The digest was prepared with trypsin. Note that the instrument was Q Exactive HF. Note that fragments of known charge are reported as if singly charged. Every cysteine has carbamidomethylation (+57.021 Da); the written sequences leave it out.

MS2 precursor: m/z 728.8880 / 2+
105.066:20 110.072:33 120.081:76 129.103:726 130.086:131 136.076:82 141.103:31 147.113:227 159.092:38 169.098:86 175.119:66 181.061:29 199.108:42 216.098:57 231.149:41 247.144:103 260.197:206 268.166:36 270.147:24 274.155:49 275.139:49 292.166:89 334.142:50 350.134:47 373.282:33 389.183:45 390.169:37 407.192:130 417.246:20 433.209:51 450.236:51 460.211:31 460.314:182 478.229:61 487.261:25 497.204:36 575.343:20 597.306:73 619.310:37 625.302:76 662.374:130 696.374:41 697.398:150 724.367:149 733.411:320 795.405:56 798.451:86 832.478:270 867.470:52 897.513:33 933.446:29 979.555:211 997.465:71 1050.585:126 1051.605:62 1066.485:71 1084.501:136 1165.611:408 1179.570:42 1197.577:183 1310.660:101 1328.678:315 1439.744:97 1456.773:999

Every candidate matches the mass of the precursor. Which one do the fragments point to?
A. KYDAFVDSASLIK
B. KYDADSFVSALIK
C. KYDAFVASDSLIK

C, sequence KYDAFVASDSLIK. Count the b and y ions that match: 19 for A, 13 for B and 22 for C.

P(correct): 99%
Peak labels:
120.081	Imm-F
129.103	y1-H2O
130.086	y1-NH3
136.076	Imm-Y
147.113	y1
247.144	internal-FV
260.197	y2
274.155	b2-H2O
275.139	b2-NH3
292.166	b2
334.142	internal-DAF
350.134	internal-YDA
373.282	y3
389.183	b3-H2O
390.169	b3-NH3
407.192	b3
433.209	b8-NH3++
450.236	a4
460.314	y4
478.229	b4
497.204	internal-YDAF
575.343	y5
597.306	a5
625.302	b5
662.374	y6
696.374	a6
724.367	b6
733.411	y7
795.405	b7
832.478	y8
979.555	y9
997.465	b9
1050.585	y10
1066.485	b10-H2O
1084.501	b10
1165.611	y11
1179.570	b11-H2O
1197.577	b11
1310.660	b12
1328.678	y12
1456.773	prec